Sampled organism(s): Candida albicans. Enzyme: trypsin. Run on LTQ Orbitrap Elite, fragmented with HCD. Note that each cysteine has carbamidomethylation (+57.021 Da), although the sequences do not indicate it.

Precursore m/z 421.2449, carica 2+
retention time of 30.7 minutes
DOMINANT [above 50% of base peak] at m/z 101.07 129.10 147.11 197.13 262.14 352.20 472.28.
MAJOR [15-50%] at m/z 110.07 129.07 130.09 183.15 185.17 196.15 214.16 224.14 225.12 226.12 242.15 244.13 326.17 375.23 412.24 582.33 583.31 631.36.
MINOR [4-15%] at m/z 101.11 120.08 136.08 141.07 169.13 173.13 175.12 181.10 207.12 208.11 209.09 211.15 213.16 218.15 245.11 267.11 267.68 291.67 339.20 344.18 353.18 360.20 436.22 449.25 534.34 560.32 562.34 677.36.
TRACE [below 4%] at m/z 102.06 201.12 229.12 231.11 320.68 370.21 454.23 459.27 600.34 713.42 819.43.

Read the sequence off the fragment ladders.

The precursor at m/z 421.2449 with charge 2+ has a neutral mass of 840.475 Da.

Reading from the C-terminal end, the y series starts at water plus a proton (19.018):
y1 147.11: +128.09 = K
y2 262.14: +115.03 = D
y3 375.23: +113.09 = L/I
y4 472.28: +97.05 = P
y5 600.34: +128.06 = Q
y6 713.42: +113.08 = L/I
Last y ion to whole peptide (MH+): 128.06 = Q

Series: b; read from: N-terminus; start: a proton (1.007):
b2 242.15: +241.14 = tentatively L/I + Q, order unknown
b3 370.21: +128.06 = Q

Result: QLQPIDK, 840.471 Da (calculated). Note that the steps do not separate L from I.

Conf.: very strong
Fragment ions: y1 147.11; y2 262.14; y3 375.23; y4 472.28; y5 600.34; y6 713.42; b2 242.15; b3 370.21; y1-H2O 129.10; y1-NH3 130.09; y2-H2O 244.13; y2-NH3 245.11; y5-H2O 582.33; y5-NH3 583.31; y5-H2O^2 291.67; b2-H2O 224.14; b2-NH3 225.12; b3-H2O 352.20; b3-NH3 353.18; b4-H2O 449.25; b5-H2O 562.34; b6-H2O 677.36; a1 101.07; a2 214.16; p-H2O^2 412.24; internal PI-CO 183.15; internal ID-CO 201.12; internal PI 211.15; internal QP 226.12; internal ID 229.12; internal PID 326.17; internal LQP 339.20; internal QPID 454.23; imm. K 101.11